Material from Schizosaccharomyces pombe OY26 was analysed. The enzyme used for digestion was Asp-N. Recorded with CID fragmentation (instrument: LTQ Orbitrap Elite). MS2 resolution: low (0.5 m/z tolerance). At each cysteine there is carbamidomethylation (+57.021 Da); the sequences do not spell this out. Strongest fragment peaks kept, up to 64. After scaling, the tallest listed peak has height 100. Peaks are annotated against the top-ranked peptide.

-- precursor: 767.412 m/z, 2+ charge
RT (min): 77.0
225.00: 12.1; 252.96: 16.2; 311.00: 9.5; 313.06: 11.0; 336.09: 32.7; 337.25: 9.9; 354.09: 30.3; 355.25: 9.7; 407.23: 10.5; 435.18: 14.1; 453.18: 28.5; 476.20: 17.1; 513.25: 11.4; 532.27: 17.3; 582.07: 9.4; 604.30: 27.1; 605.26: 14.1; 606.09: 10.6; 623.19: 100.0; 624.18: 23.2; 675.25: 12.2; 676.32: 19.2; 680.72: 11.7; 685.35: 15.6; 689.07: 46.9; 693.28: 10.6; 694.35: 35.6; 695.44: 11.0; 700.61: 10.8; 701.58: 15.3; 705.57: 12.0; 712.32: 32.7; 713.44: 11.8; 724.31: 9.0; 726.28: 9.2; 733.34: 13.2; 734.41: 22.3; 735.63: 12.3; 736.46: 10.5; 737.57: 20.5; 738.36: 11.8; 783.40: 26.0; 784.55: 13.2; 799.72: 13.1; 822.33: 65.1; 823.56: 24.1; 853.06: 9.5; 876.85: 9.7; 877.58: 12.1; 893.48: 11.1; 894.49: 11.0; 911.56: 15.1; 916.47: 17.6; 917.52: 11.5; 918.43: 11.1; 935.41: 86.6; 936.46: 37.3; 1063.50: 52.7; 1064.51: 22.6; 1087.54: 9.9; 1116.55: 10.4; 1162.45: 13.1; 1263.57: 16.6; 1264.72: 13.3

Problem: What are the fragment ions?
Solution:
y2 311.00
y5 623.19
y7 822.33
y8 935.41
y9 1063.50
y9++ 532.27
y10 1162.45
y11 1263.57
y12++ 689.07
b6 712.32
b7 783.40
b8 911.56
b2-H2O 252.96
b3-H2O 354.09
b4-H2O 453.18
b8-H2O 893.48
b6-H2O or b12++ 694.35
b3-H2O isotope 355.25
y5 isotope 624.18
b6 isotope 713.44
b7 isotope 784.55
y8 isotope 936.46
y9 isotope 1064.51
y11 isotope 1264.72

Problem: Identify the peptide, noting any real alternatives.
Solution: [+42.0106]-DLTVKLAKPTNYE, very likely, 90%

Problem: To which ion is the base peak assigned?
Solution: The m/z 623.19 peak is y5, meaning the last 5 residues (PTNYE), charge 1+.